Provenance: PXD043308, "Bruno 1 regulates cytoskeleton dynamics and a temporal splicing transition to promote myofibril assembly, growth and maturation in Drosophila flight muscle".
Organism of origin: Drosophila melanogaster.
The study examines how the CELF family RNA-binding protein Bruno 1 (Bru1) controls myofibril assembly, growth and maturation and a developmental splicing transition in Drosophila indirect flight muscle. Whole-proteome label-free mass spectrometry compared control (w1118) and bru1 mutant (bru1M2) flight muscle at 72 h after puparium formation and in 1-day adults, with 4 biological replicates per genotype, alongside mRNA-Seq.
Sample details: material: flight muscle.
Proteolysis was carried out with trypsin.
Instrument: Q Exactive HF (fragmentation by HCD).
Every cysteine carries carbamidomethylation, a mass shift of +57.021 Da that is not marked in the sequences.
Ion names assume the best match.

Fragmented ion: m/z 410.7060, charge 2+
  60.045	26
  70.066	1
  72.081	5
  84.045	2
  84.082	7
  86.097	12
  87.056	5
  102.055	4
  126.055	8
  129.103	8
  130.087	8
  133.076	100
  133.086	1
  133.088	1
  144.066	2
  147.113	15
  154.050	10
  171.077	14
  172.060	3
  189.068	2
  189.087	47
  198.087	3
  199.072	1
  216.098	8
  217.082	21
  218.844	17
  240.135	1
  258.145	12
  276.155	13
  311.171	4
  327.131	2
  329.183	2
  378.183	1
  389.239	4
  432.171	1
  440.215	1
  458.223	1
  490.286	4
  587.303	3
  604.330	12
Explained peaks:
mz,ion
60.05,a1
84.05,immonium E-H2O
84.08,immonium K-NH3
86.10,immonium L/I
87.06,immonium N
102.06,immonium E
129.10,y1-H2O
130.09,y1-NH3
147.11,y1
189.09,a2
198.09,internal-NT-H2O
199.07,b2-H2O
216.10,internal-NT
217.08,b2
258.15,y2-H2O
276.16,y2
311.17,internal-NTI-H2O
329.18,internal-NTI
389.24,y3
432.17,b4
458.22,internal-ENTI
490.29,y4
587.30,y5-NH3
604.33,y5
Rank 1: SENTIEK (confident)
Modifications: none
Elemental formula: C33H57N9O15
Theoretical neutral mass: 819.3974 Da
Mass error: +0.0 ppm
Matched intensity: 57%
Bonds covered: 5 of 6
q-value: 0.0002
Protein: Apolipophorins (apolpp, Q9V496)
Protein positions: 1487-1493
Measured neutral mass: 819.397 Da
Order not shown by the fragments: S1-E2